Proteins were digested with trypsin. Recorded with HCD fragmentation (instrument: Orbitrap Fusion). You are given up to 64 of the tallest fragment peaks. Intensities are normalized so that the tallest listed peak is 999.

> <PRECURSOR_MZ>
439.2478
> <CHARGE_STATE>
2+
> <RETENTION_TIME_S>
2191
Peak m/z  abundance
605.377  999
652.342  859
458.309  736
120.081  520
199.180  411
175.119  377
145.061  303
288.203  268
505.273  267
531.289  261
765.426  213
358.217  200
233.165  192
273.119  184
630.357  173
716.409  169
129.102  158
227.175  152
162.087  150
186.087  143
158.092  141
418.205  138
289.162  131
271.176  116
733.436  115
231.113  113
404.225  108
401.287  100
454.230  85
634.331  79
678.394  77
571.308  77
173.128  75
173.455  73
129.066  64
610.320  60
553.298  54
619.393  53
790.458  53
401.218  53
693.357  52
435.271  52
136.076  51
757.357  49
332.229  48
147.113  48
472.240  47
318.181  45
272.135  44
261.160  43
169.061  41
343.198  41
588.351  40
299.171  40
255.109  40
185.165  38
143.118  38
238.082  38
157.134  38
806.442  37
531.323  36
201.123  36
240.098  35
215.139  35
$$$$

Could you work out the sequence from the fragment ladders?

The precursor appears at m/z 439.2478 with charge 2+; its neutral mass is 876.481 Da.

Stepping through the y ions from the C-terminus, beginning from water plus a proton (19.018):
y1 175.119: +156.101 = R
y2 288.203: +113.084 = L/I
y3 401.287: +113.084 = L/I
y4 458.309: +57.022 = G
y5 605.377: +147.068 = F
y6 733.436: +128.059 = Q
y7 790.458: +57.022 = G
The whole peptide (MH+) lies 87.03 above the last y ion, matching S

Starting from a proton (1.007), the b series reads from the N-terminus:
b2 145.061: +144.054 = tentatively G + S, order unknown
b3 273.119: +128.058 = Q

Assigned peptide SGQFGIIR, theoretical mass 876.482 Da. The masses do not tell L from I, so that choice is not read from the ladders.

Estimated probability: 99%
What each peak is:
y5	605.377
y4	458.309
imm(F)	120.081
int. II-CO	199.180
y1	175.119
b2	145.061
y2	288.203
b3	273.119
y6-NH3	716.409
int. II	227.175
int. GQ	186.087
y1-NH3	158.092
y2-NH3	271.176
y6	733.436
y3	401.287
y7	790.458
int. FGI	318.181
y5-NH3	588.351
b3-H2O	255.109
Another precursor seems to contribute: EVKDVIVLENR/3 at m/z 438.59, with y2 289.162, y3 418.205, b4 472.240, y4 531.289, b5 571.308, y5 630.357